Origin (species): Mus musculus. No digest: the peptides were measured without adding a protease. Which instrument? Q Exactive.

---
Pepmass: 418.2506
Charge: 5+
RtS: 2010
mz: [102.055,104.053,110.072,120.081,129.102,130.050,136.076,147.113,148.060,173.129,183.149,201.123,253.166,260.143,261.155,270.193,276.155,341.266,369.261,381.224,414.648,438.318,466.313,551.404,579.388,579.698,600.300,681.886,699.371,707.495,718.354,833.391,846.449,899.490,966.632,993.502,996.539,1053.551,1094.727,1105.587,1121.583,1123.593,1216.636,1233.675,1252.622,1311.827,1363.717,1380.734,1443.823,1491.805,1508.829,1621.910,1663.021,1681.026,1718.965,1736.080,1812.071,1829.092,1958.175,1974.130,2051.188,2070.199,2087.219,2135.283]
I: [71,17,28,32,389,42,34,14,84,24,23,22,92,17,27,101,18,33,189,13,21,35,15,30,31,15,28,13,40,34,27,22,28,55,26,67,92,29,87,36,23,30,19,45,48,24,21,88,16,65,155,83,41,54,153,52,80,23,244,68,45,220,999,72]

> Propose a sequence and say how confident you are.
* IRVPLKKMKSIRETMKE - secure, 99%

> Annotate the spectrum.
immonium E 102.055
immonium M 104.053
y1-H2O 130.050
y1 148.060
b2-NH3 253.166
b2 270.193
y2 276.155
a3 341.266
b3 369.261
parent-H2O(5+) 414.648
a4 438.318
b4 466.313
b6 707.495
b8 966.632
y8 993.502
b9 1094.727
y11-NH3 1363.717
y11 1380.734
y12-NH3 1491.805
y12 1508.829
y13 1621.910
b14-H2O 1663.021
b14 1681.026
y14 1718.965
b15 1812.071
y16 1974.130
parent 2087.219

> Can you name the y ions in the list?
y1, y2, y8, y11, y12, y13, y14 and y16.

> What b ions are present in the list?
b2, b3, b4, b6, b8, b9, b14 and b15.

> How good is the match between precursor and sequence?
We calculate m/z 418.2497, so the error is +2.3 ppm.